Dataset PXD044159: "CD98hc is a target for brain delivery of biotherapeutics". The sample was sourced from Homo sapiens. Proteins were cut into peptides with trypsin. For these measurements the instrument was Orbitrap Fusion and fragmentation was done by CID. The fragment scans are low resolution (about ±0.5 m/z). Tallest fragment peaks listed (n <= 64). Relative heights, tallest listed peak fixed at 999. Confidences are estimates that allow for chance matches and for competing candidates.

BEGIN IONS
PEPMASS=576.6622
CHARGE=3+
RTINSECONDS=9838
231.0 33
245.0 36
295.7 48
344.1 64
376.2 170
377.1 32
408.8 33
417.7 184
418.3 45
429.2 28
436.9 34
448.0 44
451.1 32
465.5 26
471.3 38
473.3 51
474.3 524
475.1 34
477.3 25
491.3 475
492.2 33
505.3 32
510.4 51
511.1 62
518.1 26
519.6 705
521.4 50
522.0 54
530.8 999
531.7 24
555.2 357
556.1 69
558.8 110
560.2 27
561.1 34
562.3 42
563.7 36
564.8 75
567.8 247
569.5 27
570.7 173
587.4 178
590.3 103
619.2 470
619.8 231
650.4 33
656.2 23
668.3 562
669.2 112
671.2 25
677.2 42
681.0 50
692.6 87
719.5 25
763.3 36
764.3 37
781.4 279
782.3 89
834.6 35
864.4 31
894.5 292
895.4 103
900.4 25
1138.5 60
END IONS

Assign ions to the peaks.
231.0 = b2, 376.2 = y1, 377.1 = y1 13C, 417.7 = y5^2, 473.3 = y2-H2O, 474.3 = y6^2, 491.3 = y2, 492.2 = y2 13C, 505.3 = b9^2, 530.8 = y7^2, 555.2 = b5, 556.1 = b5 13C, 570.7 = prec-H2O^3, 587.4 = y8^2, 590.3 = y3, 619.2 = b11^2, 668.3 = b6, 669.2 = b6 13C, 692.6 = y10^2, 781.4 = b7, 782.3 = b7 13C, 894.5 = b8, 895.4 = b8 13C, 1138.5 = b10

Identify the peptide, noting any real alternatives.
TENPLILIDEVDK[TMT6plex]
Assignment confidence: secure